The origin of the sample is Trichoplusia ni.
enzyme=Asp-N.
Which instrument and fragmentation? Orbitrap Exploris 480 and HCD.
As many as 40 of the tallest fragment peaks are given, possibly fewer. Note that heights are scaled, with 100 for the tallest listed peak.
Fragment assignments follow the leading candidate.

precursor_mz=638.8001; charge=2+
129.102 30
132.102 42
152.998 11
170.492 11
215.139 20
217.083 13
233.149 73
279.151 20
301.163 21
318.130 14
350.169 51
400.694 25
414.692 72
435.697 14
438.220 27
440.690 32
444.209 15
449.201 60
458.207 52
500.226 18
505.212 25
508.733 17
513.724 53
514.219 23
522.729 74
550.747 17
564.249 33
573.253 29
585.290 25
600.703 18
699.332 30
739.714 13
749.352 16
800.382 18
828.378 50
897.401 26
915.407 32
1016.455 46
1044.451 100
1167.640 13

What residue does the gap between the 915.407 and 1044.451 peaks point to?
It works out to 129.044, which fits glutamate (E) (residue mass 129.043).

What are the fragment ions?
- 132.102: y1
- 233.149: y2
- 301.163: b3
- 438.220: b4
- 585.290: b5
- 699.332: b6
- 350.169: b6 2+
- 828.378: b7
- 414.692: b7 2+
- 915.407: b8
- 458.207: b8 2+
- 1044.451: b9
- 522.729: b9 2+
- 573.253: b10 2+
- 215.139: y2-H2O
- 897.401: b8-H2O
- 449.201: b8-H2O 2+
- 513.724: b9-H2O 2+
- 514.219: b9-NH3 2+
- 564.249: b10-H2O 2+
- 800.382: a7
- 1016.455: a9
- 217.083: int ES
- 318.130: int SET

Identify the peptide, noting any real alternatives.
SGRHFNESETL
Confidence: 0.99

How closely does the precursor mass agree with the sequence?
We calculate m/z 638.7995, so the error is +1.0 ppm.

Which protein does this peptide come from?
AT-rich interactive domain-containing protein 4A isoform X2 (LOC113504862, A0A7E5WQX1), residues 110 to 120.

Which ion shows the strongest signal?
The ion b9 accounts for m/z 1044.451: the first 9 residues (SGRHFNESE), charge 1+.